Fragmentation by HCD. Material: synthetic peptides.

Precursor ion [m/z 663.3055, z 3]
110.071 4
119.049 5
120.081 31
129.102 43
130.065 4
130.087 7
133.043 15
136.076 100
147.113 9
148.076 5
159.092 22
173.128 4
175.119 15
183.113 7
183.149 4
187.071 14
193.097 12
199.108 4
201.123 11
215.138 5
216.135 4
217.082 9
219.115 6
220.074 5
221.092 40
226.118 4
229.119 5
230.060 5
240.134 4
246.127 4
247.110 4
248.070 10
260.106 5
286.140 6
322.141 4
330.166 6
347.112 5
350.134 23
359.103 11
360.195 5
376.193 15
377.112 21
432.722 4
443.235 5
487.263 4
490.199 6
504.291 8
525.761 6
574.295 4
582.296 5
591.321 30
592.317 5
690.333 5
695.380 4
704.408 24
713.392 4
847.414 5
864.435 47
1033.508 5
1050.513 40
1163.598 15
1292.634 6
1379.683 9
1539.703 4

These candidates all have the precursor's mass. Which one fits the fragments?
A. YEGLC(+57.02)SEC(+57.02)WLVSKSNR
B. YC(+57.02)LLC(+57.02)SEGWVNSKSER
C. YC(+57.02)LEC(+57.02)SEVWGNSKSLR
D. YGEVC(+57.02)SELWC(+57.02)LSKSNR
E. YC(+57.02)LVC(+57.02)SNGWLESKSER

D, which is YGEVC(+57.02)SELWC(+57.02)LSKSNR.

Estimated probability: 99%
Interpreted peaks: 175.119 is y(1), 376.193 is y(3), 504.291 is y(4), 591.321 is y(5), 704.408 is y(6), 864.435 is y(7), 432.722 is y(7)^2, 1050.513 is y(8), 525.761 is y(8)^2, 1163.598 is y(9), 582.296 is y(9)^2, 1292.634 is y(10), 1379.683 is y(11), 690.333 is y(11)^2, 1539.703 is y(12), 221.092 is b(2), 350.134 is b(3), 487.263 is y(4)-NH3, 574.295 is y(5)-NH3, 847.414 is y(7)-NH3, 193.097 is a(2), 322.141 is a(3), 173.128 is internal LS-CO, 183.113 is internal LS-H2O, 187.071 is internal GE, 201.123 is internal LS, 216.135 is internal SK, 217.082 is internal SE, 220.074 is internal C(+57.02)S-CO, 229.119 is internal EV, 230.060 is internal C(+57.02)S-H2O, 248.070 is internal C(+57.02)S, 260.106 is internal VC(+57.02), 286.140 is internal GEV, 330.166 is internal SEL, 359.103 is internal C(+57.02)SE-H2O, 377.112 is internal C(+57.02)SE, 490.199 is internal C(+57.02)SEL, 133.043 is imm. C(cam), 136.076 is imm. Y, 159.092 is imm. W